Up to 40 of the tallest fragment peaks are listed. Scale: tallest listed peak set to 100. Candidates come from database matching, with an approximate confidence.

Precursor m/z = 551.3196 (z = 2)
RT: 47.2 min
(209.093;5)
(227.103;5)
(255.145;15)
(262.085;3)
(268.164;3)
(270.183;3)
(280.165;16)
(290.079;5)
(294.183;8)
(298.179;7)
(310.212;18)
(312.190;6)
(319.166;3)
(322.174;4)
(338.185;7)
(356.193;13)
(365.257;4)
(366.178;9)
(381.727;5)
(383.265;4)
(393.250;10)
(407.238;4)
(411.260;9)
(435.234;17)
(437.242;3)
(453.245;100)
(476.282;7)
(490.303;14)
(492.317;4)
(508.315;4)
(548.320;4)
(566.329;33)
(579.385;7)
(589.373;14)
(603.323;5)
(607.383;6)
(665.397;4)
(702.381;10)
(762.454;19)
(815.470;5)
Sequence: EPIPVLPTVH [99%]
Molecular formula: C52H84N12O14 | Theoretical neutral mass: 1100.6230 Da | Precursor mass error: +1.5 ppm | Cleavages seen: 7 of 9 | Specificity: one end was not made by the enzyme
Fragment annotation: b2-H2O at 209.093, b2 at 227.103, y2 at 255.145, int(IPV) at 310.212, a3 at 312.190, b3-H2O at 322.174, y3-H2O at 338.185, y3 at 356.193, y7++ at 381.727, int(VLPT) at 411.260, y4-H2O at 435.234, b4 at 437.242, y4 at 453.245, int(PVLPT) at 508.315, y5-H2O at 548.320, y5 at 566.329, int(PVLPTV) at 607.383, y6 at 665.397, y7 at 762.454

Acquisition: organism=Arabidopsis thaliana. Digestion protease: trypsin. The instrument used was maXis.